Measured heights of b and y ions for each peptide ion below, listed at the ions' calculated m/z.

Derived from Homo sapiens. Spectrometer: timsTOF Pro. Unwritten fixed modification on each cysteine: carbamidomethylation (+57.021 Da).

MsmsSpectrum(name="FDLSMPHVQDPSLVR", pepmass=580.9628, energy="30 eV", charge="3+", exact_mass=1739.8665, peaks={263.103: (573, "b2"), 525.788: (762, "y9 2+"), 571.356: (999, "y5"), 574.315: (798, "y10 2+"), 639.835: (946, "y11 2+"), 683.351: (426, "y12 2+"), 686.383: (367, "y6"), 739.893: (639, "y13 2+"), 797.406: (609, "y14 2+"), 814.442: (881, "y7"), 913.510: (266, "y8"), 1147.622: (349, "y10")})

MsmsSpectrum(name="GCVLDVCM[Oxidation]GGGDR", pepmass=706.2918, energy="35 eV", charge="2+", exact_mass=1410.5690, peaks={218.059: (729, "b2"), 404.189: (817, "y4"), 430.212: (174, "b4"), 461.210: (412, "y5"), 545.239: (753, "b5"), 608.246: (602, "y6"), 768.276: (626, "y7"), 804.338: (785, "b7"), 867.345: (285, "y8"), 951.373: (452, "b8"), 982.372: (999, "y9"), 1065.416: (365, "b10"), 1095.456: (959, "y10")})

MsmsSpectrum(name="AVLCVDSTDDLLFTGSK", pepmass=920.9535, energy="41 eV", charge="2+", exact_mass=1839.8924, peaks={392.214: (591, "y4"), 444.228: (350, "b4"), 539.282: (503, "y5"), 652.366: (722, "y6"), 658.323: (591, "b6"), 765.451: (999, "y7"), 995.504: (722, "y9"), 1096.552: (868, "y10"), 1183.584: (649, "y11"), 1298.611: (357, "y12"), 1397.679: (335, "y13"), 1557.710: (554, "y14"), 1670.794: (357, "y15")})

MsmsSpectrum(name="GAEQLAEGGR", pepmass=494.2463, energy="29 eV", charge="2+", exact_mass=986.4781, peaks={289.162: (907, "y3"), 418.204: (999, "y4"), 489.242: (703, "y5"), 602.326: (245, "y6"), 699.331: (673, "b7"), 730.384: (816, "y7"), 859.427: (530, "y8")})

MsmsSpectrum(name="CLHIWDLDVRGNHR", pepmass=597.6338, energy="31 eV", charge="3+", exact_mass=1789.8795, peaks={411.181: (494, "b3"), 413.189: (546, "b6 2+"), 427.223: (588, "y7 2+"), 524.265: (294, "b4"), 541.279: (999, "y9 2+"), 634.318: (958, "y10 2+"), 690.860: (517, "y11 2+"), 710.344: (464, "b5"), 825.371: (570, "b6"), 853.439: (423, "y7"), 938.455: (300, "b7"), 966.523: (582, "y8"), 1053.482: (147, "b8"), 1267.629: (241, "y10")})

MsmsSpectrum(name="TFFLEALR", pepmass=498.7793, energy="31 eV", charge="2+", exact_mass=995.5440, peaks={359.240: (217, "y3"), 488.283: (389, "y4"), 601.367: (475, "y5"), 748.435: (999, "y6"), 895.504: (514, "y7")})

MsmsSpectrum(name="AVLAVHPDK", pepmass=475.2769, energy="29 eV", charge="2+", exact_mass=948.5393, peaks={284.197: (729, "b3"), 359.193: (773, "y3"), 454.302: (328, "b5"), 496.251: (685, "y4"), 595.320: (759, "y5"), 666.357: (627, "y6"), 779.441: (999, "y7"), 803.441: (904, "b8")})

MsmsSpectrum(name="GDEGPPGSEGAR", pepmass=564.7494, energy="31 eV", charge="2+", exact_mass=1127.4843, peaks={302.098: (254, "b3"), 303.178: (390, "y3"), 359.120: (261, "b4"), 432.220: (176, "y4"), 456.173: (202, "b5"), 519.252: (383, "y5"), 553.225: (113, "b6"), 576.274: (212, "y6"), 673.326: (999, "y7"), 770.379: (804, "y8"), 827.401: (721, "y9"), 956.443: (52, "y10")})

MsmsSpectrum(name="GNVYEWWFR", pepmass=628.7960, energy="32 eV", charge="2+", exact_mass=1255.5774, peaks={508.267: (593, "y3"), 694.346: (560, "y4"), 823.389: (999, "y5"), 986.452: (244, "y6"), 1085.520: (244, "y7")})

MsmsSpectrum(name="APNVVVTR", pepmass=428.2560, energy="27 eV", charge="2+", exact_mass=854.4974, peaks={276.167: (132, "y2"), 283.140: (189, "b3"), 375.235: (125, "y3"), 382.208: (66, "b4"), 474.303: (97, "y4"), 481.277: (25, "b5"), 573.372: (411, "y5"), 687.415: (999, "y6"), 784.468: (257, "y7")})

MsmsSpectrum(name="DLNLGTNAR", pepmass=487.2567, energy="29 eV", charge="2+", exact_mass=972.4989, peaks={360.199: (721, "y3"), 456.245: (928, "b4"), 461.247: (539, "y4"), 513.267: (539, "b5"), 631.352: (254, "y6"), 728.357: (999, "b7"), 745.395: (975, "y7")})

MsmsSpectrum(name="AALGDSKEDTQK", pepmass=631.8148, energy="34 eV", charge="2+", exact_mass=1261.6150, peaks={313.187: (892, "b4"), 491.246: (818, "y4"), 620.289: (999, "y5"), 772.384: (578, "b8"), 835.416: (793, "y7"), 887.411: (917, "b9"), 950.443: (586, "y8")})